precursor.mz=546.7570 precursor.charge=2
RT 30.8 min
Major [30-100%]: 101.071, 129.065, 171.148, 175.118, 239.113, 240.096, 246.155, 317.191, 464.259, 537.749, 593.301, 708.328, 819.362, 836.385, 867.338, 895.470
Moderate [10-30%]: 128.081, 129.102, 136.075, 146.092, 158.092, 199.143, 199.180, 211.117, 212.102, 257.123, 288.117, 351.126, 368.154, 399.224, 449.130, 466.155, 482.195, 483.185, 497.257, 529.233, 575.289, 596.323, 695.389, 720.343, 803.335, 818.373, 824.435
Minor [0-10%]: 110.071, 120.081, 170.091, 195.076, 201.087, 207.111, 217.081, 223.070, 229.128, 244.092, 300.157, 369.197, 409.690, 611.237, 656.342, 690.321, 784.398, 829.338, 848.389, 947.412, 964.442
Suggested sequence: QQQDEFAAR - 99%
Mods: none
Calculated monoisotopic mass: 1091.4996 Da
Error: -0.1 ppm
Bond coverage: 8 of 8
Protein match: 3-ketoacyl-CoA thiolase (fadA, Q9KNI0)
Protein positions: 163-171
Species: Vibrio cholerae
Order not fixed by the main ion series: none
Identified fragments: 175.118: y1 | 246.155: y2 | 317.191: y3 | 464.259: y4 | 593.301: y5 | 708.328: y6 | 836.385: y7 | 964.442: y8 | 257.123: b2 | 158.092: y1-NH3 | 575.289: y5-H2O | 690.321: y6-H2O | 818.373: y7-H2O | 819.362: y7-NH3 | 409.690: y7-H2O²⁺ | 947.412: y8-NH3 | 239.113: b2-H2O | 240.096: b2-NH3 | 368.154: b3-NH3 | 482.195: b4-H2O | 483.185: b4-NH3 | 611.237: b5-H2O | 829.338: b7-H2O | 101.071: a1 | 229.128: a2 | 537.749: prec-H2O²⁺ | 244.092: internal QD | 120.081: F immonium

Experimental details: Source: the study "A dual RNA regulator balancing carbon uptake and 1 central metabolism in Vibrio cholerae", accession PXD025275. Material from Vibrio cholerae O1 biovar El Tor str. N16961 was analysed. Recorded for this sample: material: cell lysate immunoprecipitate; genotype: wild type with SPA-tagged vcdP over-expression plasmid; treatment: anti-FLAG pull-down; medium: LB; time: mid-log phase. The peptides result from digestion with trypsin. Spectra from Q Exactive Plus, fragmentation method HCD.